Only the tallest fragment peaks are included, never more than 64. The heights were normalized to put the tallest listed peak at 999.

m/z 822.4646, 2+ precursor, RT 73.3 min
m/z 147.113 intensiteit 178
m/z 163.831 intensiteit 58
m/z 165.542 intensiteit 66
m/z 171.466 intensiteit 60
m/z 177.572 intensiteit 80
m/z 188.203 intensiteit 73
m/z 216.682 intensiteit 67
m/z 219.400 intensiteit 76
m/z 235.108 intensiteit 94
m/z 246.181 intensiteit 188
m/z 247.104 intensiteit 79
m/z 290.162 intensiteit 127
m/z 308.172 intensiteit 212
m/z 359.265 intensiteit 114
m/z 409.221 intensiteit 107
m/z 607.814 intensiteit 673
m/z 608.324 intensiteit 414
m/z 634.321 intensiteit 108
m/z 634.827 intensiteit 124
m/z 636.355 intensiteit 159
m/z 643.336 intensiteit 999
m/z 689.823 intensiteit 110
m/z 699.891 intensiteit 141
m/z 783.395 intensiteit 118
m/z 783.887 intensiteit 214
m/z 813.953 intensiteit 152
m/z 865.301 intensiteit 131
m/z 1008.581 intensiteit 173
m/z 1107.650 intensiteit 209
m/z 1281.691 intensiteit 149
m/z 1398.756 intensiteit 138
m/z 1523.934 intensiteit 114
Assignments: 147.11 = y1 +K; 246.18 = y2 +V; 359.27 = y3 +L; 1008.58 = y9; 1107.65 = y10 +V; 308.17 = b3 +GIH; 409.22 = b4 +T; 636.36 = b6 +QV; 607.81 = b11++; 643.34 = b12++ +A; 1398.76 = b13 +L; 290.16 = b3-H2O; 634.83 = b12-NH3++; 813.95 = p-NH3++
Putative peptide: GIHTQVHAELQALVK
Probability correct: 99%
PTMs: none; Molecular formula: C73H122N22O21; Precursor error: -0.5 ppm; Matched intensity: 62%; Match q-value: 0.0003; Protein: ATP synthase subunit delta (atpH, Q6MGM4); Precursor neutral mass: 1642.915 Da

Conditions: Experimental condition: organism: Bdellovibrio bacteriovorus; material: cells; extract: whole cell extract; method: Q Exactive, HCD, 120 min gradient. The digesting enzyme was trypsin. Note that fragmentation was by HCD.